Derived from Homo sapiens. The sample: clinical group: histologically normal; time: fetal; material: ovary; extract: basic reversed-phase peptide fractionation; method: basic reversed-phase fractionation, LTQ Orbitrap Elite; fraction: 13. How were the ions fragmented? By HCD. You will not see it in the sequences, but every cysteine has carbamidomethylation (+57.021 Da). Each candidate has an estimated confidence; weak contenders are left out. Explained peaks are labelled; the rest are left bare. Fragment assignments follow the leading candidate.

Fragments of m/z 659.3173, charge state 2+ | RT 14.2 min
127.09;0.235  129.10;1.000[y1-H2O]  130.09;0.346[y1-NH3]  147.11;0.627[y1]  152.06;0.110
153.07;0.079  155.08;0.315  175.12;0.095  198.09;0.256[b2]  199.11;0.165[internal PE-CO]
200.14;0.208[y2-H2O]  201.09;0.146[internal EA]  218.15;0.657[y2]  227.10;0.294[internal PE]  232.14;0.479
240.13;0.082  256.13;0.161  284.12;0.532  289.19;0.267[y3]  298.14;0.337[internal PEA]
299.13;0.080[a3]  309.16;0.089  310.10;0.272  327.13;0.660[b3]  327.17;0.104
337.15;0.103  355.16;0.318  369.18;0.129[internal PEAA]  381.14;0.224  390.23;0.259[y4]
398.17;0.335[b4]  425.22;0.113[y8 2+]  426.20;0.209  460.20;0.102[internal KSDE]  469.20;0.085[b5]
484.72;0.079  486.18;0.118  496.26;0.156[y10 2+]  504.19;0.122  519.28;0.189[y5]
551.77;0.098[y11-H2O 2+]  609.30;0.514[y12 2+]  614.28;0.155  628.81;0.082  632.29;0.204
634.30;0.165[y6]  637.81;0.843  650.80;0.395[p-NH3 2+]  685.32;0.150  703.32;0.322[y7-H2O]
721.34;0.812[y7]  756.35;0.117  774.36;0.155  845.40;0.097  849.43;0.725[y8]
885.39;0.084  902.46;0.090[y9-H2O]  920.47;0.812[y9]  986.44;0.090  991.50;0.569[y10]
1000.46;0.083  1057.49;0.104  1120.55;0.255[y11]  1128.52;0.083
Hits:
  [Carbamyl]-GPEAAKSDETAAK (99%)
Mods: carbamylation on the N-terminus; Calculated mass: 1316.6208 Da; Precursor mass error: -0.6 ppm; Matched intensity: 65%; Bond coverage: 12 of 12; Source protein: Heat shock protein beta-1 (HSPB1, P04792); Species: Homo sapiens; Precursor neutral mass: 1316.620 Da